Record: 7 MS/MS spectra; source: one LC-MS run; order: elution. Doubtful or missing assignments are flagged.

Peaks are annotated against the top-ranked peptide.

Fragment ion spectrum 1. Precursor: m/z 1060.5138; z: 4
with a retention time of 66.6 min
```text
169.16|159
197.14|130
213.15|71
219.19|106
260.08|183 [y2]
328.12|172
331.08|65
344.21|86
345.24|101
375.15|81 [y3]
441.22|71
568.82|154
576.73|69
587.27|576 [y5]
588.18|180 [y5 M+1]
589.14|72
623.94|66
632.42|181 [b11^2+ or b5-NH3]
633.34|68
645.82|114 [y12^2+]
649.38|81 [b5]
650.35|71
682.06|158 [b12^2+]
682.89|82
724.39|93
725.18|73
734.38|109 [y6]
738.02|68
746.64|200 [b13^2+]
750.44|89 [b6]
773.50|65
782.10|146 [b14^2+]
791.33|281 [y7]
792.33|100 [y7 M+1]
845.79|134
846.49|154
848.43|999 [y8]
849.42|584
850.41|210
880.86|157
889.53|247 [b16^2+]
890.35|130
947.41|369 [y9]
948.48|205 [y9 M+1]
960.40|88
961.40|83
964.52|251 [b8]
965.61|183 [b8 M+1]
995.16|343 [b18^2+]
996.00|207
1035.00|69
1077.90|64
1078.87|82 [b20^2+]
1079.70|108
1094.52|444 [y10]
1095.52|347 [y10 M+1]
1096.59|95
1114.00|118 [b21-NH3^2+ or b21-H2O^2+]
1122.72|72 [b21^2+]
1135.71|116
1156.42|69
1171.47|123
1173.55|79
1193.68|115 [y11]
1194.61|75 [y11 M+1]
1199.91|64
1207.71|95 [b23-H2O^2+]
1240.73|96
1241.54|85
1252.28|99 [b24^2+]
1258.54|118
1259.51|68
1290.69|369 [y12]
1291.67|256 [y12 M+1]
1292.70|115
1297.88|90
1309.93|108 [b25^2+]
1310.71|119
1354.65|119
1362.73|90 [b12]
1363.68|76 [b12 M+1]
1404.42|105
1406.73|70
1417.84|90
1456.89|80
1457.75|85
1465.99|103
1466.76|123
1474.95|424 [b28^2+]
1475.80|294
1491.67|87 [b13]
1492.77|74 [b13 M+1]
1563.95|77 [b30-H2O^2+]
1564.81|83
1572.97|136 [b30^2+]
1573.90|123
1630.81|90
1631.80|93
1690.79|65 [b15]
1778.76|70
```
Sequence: HRIELTVDGNQVEAQSPNPASTSADTNDPVFVGGFPDDLK isolated at M+1, medium, 70% / HRIELTVDGNQVEAQSPN[Deamidated]PASTSADTNDPVFVGGFPDDLK, very low, 5% / another sequence or form, very low, 25%

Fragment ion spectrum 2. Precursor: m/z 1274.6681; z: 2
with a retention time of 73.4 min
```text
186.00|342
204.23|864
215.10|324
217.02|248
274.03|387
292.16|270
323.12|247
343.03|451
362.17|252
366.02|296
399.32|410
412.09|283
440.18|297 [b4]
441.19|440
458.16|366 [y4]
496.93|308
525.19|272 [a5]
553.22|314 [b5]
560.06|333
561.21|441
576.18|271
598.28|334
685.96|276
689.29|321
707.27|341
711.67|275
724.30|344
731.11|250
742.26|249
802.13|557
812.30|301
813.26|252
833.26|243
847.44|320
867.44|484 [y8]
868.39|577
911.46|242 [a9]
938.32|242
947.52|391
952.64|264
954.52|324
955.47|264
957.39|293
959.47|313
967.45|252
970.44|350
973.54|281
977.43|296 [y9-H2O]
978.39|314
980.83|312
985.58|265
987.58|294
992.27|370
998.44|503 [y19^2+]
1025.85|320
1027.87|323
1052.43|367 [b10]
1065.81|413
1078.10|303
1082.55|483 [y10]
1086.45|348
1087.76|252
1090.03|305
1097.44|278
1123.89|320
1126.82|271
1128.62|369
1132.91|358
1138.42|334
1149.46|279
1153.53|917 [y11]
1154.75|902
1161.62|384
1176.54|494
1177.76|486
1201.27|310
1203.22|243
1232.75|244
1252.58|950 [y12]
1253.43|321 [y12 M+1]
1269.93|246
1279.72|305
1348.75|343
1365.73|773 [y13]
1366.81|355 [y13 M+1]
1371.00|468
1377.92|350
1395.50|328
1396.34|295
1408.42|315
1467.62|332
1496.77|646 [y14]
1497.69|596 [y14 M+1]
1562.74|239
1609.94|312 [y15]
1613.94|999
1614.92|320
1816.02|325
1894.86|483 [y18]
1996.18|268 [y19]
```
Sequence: PDVQITGNNIMLVASQPALQGPER, high, 99%
Monoisotopic mass: 2547.3115 Da
Explained intensity: 25%
Cleavages seen: 11 of 23
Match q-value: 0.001

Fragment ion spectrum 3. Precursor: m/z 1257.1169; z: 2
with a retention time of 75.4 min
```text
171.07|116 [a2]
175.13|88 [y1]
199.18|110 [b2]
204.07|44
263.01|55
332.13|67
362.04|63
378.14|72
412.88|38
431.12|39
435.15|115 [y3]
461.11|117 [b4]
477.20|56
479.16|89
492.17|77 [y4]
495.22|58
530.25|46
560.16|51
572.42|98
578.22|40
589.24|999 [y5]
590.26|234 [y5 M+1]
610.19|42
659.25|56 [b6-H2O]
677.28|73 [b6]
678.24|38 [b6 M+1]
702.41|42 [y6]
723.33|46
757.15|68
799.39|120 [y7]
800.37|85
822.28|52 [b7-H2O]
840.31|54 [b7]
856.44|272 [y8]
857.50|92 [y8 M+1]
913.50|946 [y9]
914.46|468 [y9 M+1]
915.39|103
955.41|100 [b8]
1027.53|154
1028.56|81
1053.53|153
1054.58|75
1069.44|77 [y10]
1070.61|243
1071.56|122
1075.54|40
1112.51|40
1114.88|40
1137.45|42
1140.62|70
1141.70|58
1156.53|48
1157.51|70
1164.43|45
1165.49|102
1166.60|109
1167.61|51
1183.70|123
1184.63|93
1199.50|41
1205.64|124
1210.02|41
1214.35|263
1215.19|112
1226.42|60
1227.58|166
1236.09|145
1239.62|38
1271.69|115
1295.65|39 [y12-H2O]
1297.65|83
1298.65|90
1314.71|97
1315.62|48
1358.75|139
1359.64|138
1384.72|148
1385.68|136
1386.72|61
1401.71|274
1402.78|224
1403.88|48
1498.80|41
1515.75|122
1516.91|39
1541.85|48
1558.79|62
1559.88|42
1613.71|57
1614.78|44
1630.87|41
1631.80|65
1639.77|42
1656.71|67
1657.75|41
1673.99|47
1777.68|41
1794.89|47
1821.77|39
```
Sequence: VVFDDTYDRSMLRGGPLPGPYR isolated at M+2, fairly high, 90%
Monoisotopic mass: 2510.2376 Da
Explained intensity: 40%
Cleavages seen: 14 of 21
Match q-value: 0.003

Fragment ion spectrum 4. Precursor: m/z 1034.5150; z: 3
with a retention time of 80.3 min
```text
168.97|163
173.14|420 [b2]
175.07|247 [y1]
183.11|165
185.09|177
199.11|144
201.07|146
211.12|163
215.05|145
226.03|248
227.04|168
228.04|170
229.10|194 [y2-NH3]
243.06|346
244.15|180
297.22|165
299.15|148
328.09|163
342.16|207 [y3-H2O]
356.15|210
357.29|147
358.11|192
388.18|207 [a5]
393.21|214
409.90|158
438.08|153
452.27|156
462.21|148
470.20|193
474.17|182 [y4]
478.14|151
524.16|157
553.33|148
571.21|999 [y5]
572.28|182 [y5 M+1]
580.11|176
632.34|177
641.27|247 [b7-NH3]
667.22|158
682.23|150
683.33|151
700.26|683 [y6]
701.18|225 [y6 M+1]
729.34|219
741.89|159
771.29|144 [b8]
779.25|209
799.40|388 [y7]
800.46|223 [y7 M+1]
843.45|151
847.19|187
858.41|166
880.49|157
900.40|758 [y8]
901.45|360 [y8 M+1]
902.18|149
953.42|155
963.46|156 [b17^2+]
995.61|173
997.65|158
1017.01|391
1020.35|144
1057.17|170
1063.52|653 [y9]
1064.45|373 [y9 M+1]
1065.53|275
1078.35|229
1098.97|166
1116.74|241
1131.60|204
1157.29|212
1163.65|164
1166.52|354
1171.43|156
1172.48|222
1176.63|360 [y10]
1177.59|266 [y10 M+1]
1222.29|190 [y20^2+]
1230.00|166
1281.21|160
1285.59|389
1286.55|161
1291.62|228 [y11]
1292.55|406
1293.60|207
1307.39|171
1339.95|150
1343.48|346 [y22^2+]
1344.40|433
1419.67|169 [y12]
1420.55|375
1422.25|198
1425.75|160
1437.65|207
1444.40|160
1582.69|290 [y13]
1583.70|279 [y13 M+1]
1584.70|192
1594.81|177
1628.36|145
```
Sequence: TASGVNQLVDIYEKYQDLYTVEPNNAR isolated at M+1, medium, 65% / TASGVNQLVDIYEKYQ[Deamidated]DLYTVEPNNAR, very low, 20% / another sequence or form, very low, 15%
A deamidated peptide is hard to tell from a heavier isotope of the unmodified one.

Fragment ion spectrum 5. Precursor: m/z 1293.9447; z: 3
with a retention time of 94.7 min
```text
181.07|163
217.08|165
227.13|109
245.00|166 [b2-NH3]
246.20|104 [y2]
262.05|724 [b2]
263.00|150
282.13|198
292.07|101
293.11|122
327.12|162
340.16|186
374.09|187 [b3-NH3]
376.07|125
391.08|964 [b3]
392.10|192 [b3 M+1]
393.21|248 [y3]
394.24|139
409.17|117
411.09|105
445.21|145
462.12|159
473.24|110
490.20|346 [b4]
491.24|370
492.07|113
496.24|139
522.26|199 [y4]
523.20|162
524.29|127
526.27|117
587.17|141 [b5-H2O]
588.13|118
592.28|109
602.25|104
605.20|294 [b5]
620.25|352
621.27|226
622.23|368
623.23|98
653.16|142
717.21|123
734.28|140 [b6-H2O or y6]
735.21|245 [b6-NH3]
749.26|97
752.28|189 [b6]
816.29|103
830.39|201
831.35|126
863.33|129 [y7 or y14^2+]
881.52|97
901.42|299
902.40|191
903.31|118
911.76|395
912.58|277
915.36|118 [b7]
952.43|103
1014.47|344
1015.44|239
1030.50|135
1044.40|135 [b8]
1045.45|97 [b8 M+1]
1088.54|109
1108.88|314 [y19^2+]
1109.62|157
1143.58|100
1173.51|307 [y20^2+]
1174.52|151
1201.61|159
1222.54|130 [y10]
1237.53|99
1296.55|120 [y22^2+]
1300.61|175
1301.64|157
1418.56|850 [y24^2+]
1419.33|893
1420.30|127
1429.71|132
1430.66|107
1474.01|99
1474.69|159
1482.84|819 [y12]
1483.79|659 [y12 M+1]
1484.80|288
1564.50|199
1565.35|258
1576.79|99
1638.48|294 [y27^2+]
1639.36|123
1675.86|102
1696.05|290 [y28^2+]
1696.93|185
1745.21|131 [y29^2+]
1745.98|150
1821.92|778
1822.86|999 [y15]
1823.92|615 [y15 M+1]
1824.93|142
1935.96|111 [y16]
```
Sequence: M[Oxidation]NEVDFYEPFMDEPIAIPN[Deamidated]KPYTEEELVEFVK, low, 60% / M[Oxidation]NEVDFYEPFMDEPIAIPNKPYTEEELVEFVK isolated at M+1, very low, 10% / another sequence or form, very low, 30%
A deamidated peptide is hard to tell from a heavier isotope of the unmodified one.

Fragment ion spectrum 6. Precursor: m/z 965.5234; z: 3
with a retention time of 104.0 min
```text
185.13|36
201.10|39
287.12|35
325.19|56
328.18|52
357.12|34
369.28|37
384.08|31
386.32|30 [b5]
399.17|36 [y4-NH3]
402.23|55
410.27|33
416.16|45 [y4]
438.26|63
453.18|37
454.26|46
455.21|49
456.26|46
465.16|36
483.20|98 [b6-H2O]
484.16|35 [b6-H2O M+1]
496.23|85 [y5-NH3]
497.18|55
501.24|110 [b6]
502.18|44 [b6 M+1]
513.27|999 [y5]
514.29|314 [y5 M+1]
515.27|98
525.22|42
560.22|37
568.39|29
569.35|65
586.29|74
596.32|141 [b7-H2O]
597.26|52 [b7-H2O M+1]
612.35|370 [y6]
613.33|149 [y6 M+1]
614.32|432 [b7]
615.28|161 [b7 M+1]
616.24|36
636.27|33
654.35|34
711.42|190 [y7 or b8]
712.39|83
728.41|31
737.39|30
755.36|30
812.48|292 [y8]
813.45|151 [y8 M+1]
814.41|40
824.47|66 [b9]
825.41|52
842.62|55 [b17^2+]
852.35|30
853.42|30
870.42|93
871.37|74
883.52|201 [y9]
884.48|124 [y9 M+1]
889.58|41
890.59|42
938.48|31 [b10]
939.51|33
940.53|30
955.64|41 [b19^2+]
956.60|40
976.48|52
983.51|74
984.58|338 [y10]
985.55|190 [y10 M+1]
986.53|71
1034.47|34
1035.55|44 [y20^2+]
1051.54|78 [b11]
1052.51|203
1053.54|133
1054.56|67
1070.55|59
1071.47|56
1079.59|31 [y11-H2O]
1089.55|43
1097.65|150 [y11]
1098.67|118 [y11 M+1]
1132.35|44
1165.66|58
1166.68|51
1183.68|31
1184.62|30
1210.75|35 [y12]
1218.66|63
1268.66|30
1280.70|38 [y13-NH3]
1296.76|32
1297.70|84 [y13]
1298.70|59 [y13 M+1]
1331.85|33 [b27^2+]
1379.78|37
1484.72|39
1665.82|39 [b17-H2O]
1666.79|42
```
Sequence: VGSAADIPINISETDLSLLTATVVPPSGR isolated at M+1, fairly high, 85% / another sequence or form, very low, 15%
Monoisotopic mass: 2892.5444 Da
Explained intensity: 64%
Cleavages seen: 16 of 28

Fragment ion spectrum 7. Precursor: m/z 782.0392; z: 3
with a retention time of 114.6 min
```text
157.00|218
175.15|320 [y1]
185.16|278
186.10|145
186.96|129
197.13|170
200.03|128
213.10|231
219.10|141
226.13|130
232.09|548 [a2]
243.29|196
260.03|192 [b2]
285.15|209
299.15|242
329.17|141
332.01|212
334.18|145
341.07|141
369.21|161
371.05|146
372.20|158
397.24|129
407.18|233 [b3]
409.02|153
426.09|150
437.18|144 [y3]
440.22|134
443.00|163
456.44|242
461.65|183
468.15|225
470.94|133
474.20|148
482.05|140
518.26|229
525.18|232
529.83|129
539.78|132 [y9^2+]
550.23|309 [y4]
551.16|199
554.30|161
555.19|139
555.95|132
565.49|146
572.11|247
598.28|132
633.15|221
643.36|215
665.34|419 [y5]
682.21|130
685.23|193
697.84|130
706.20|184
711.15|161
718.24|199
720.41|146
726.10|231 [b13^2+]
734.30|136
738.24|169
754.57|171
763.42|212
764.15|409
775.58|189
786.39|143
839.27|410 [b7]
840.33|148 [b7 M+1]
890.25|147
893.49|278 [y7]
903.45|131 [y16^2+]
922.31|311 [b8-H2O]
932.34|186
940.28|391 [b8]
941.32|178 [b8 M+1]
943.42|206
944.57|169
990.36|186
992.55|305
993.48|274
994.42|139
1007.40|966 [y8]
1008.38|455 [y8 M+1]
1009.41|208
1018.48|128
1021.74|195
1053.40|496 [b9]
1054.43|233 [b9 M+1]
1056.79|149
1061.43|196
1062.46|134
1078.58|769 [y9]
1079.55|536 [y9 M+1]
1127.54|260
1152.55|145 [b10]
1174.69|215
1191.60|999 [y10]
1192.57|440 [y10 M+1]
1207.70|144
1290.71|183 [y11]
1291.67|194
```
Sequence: C[Carbamidomethyl]VFMDADTLVLANIDDLFDR isolated at M+1, high, 99%
Monoisotopic mass: 2342.0923 Da
Explained intensity: 42%
Cleavages seen: 14 of 19
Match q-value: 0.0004

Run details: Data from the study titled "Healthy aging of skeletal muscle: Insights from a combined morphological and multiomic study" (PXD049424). Organism(s): Homo sapiens. Experimental condition: material: skeletal muscle biopsy; clinical group: healthy (no neuromuscular disorder); extract: whole tissue protein lysate, tryptic digest. Protein digestion was performed with trypsin. How were the spectra acquired? On Orbitrap Fusion Lumos, using HCD. Expect fragment mass errors of up to 0.5 m/z.